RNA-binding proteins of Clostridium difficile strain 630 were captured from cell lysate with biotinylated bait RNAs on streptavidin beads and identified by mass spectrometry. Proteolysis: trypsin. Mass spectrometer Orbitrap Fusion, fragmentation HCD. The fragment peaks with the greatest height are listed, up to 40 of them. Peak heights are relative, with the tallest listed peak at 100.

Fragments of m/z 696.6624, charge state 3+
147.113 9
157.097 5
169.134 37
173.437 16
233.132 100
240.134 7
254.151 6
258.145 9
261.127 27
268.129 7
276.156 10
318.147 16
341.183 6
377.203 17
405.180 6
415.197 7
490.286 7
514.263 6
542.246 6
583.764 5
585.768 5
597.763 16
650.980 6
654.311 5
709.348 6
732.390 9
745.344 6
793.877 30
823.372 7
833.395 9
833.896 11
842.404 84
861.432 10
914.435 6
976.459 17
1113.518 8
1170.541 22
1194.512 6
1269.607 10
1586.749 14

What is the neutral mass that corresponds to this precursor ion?
Evaluating 3 × (m/z − 1.00728) gives 2086.965 Da.

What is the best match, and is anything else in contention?
M[+15.9949]IGSPPGYVGHDEGGQLTEK
Probability: 99%

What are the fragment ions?
a2	233.132
y16++	842.404
y15++	793.877
b2	261.127
y11	1170.541
y3	377.203
y9	976.459
b3	318.147
y15	1586.749
y16-NH3++	833.896
y12	1269.607
y8	861.432
y2	276.156
y2-H2O	258.145
y16-H2O++	833.395
y1	147.113
y7	732.390
y10	1113.518
y4	490.286
int PPGY	415.197
int PPGYV	514.263
y18++	914.435
b3-CH4SO	254.151
b4-CH4SO	341.183
b4	405.180
y14++	745.344
y11++	585.768
int VG	157.097

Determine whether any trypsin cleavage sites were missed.
The peptide contains none.

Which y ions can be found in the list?
y1, y2, y3, y4, y7, y8, y9, y10, y11, y12, y14, y15, y16 and y18.

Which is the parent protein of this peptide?
Class III stress response-related ATPase, AAA+ superfamily (clpC, Q18CA9), residues 591 to 610.